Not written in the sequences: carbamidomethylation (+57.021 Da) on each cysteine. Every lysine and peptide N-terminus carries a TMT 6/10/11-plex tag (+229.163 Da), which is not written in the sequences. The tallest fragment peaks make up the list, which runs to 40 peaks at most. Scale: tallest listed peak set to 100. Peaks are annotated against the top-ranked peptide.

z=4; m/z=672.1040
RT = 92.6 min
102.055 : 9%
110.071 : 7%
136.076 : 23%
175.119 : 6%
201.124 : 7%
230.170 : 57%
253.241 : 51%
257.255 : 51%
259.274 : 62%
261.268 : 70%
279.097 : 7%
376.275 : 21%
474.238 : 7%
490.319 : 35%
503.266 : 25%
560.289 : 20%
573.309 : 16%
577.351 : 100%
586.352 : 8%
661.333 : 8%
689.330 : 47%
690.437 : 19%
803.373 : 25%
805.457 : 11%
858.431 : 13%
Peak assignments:
- 376.28: y_1 +K
- 490.32: y_2 +N
- 577.35: y_3 +S
- 690.44: y_4 +I
- 805.46: y_5 +D
- 503.27: b_3 +GTD
- 560.29: b_4 +G
- 689.33: b_5 +E
- 803.37: b_6 +N
- 661.33: a_5
- 201.12: internal IS
- 279.10: internal YD
- 586.35: internal NKGG
- 102.06: E immonium
- 136.08: Y immonium
- 230.17: intact tag
Sequence: GTDGENTENKGGVYDISNK (confident)
Mods: only the fixed ones
Molecular formula: C105[13C]12H188N27[15N]3O41
Calculated mass: 2684.3862 Da
Mass error: +0.3 ppm
Intensity explained: 60%
Cleavages seen: 9 of 18
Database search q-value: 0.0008
Source protein: Creatine kinase (MGAL_10B074657, A0A8B6CKS3)
Species: Mytilus galloprovincialis
Measured neutral mass: 2684.387 Da
Order taken from the database: G1-D3, T7-Y14

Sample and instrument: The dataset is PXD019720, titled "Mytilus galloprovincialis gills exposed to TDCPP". Source organism: Mytilus galloprovincialis. The enzyme used for digestion was trypsin. Spectra were acquired on LTQ Orbitrap Elite.